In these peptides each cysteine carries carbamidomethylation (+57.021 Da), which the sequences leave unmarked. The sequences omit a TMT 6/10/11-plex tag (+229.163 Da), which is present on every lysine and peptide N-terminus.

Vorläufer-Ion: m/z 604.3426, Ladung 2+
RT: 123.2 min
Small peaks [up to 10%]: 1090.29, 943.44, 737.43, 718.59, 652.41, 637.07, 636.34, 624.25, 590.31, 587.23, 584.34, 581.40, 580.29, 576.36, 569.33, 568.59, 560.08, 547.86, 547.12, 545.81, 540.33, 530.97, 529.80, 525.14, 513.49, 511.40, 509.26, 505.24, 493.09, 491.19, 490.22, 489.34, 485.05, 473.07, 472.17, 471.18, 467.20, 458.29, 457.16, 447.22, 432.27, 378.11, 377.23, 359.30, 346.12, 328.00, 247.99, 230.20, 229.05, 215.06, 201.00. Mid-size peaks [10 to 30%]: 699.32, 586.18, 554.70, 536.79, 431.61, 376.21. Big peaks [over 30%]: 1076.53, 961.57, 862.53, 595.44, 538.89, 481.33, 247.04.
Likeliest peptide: LQLDYVDL - 99%
Error: +0.6 ppm; Specificity: one end was not made by the enzyme; Residues whose order the peaks leave open: L1-Q2
Labelled peaks: 247.04 -> y2, 346.12 -> y3, 509.26 -> y4, 624.25 -> y5, 737.43 -> y6, 471.18 -> b2, 584.34 -> b3, 699.32 -> b4, 862.53 -> b5, 961.57 -> b6, 1076.53 -> b7, 229.05 -> y2-H2O, 491.19 -> y4-H2O, 943.44 -> b6-H2O, 595.44 -> prec-H2O++, 472.17 -> b2 13C

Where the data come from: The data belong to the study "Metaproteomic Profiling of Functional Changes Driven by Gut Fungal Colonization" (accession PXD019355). Biological source: Mus musculus. Conditions of this sample: material: jejunal tissue. Cleavage enzyme: trypsin. Fragment spectra were generated by CID and measured on Orbitrap Fusion Lumos. Expect fragment mass errors of up to 0.5 m/z.